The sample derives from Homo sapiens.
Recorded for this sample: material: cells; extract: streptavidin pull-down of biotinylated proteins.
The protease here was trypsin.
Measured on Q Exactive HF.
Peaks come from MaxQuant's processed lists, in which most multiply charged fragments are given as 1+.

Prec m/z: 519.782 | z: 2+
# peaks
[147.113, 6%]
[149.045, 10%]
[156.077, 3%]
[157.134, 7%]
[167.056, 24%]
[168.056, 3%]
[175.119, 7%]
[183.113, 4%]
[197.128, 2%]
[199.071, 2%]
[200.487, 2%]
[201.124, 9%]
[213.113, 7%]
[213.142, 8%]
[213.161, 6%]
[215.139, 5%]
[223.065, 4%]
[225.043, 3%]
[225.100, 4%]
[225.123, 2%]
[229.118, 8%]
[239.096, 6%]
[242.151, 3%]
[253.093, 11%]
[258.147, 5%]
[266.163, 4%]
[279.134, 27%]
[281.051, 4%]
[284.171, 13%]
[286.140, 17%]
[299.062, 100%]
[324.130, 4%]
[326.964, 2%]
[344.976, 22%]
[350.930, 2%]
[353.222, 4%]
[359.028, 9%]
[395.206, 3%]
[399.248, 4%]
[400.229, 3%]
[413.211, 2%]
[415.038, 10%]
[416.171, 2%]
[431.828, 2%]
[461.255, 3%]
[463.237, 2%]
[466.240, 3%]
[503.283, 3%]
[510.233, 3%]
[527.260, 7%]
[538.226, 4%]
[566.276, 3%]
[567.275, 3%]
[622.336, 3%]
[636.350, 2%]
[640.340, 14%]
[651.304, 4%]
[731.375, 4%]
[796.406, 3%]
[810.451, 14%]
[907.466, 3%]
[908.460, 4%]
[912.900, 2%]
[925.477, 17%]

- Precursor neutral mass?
  The value is 1037.549 Da, the product of (m/z − 1.00728) and 2.

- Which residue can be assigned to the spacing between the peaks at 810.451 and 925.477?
  The step is 115.026; aspartate (D) has residue mass 115.027 and matches it.

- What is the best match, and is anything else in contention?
  IDGLLNEHK
Confidence: secure, 99%

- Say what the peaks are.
  y1 (147.11); y2 (284.17); y3 (413.21); y4 (527.26); y5 (640.34); y7 (810.45); y8 (925.48); y8^2 (463.24); b2 (229.12); b3 (286.14); y2-H2O (266.16); y3-H2O (395.21); y4-NH3 (510.23); y5-H2O (622.34); y8-H2O (907.47); y8-NH3 (908.46); a2 (201.12); a3 (258.15)

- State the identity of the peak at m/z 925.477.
  The peak at m/z 925.477 is the ion y8, which here means the last 8 residues (DGLLNEHK), charge 1+.

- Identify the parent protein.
  Proline-rich protein 12 (PRR12, Q9ULL5), residues 1885 to 1893.

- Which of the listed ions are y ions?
  y1, y2, y3, y4, y5, y7 and y8.